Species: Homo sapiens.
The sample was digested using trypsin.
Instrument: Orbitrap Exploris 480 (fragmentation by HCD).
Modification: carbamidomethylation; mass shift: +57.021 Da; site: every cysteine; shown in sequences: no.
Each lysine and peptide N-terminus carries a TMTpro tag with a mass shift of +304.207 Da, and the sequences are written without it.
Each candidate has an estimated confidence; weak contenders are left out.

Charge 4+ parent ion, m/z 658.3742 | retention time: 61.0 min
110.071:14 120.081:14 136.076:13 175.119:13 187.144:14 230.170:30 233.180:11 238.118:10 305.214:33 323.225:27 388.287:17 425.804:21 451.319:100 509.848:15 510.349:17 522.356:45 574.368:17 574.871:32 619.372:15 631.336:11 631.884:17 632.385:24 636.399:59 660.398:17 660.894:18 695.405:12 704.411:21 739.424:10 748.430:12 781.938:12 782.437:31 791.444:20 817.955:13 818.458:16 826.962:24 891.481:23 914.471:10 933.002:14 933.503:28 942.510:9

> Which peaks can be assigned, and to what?
451.319  y1 +K
522.356  y2 +A
636.399  y3 +N
425.804  b2(2+) +KL
509.848  b4(2+) +PA
574.368  b5(2+) +E
631.884  b6(2+) +N(+0.98)
660.398  b7(2+) +G
619.372  y3-NH3
781.938  b10-H2O(2+)
305.214  tag ion
510.349  b4(2+) 13C
632.385  b6(2+) 13C
660.894  b7(2+) 13C

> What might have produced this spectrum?
KLPAEN(+0.98)GSSSAETLNAK, probability 0.98

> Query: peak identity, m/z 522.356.
It is y2 at m/z 522.356: the last 2 residues (AK), charge 1+.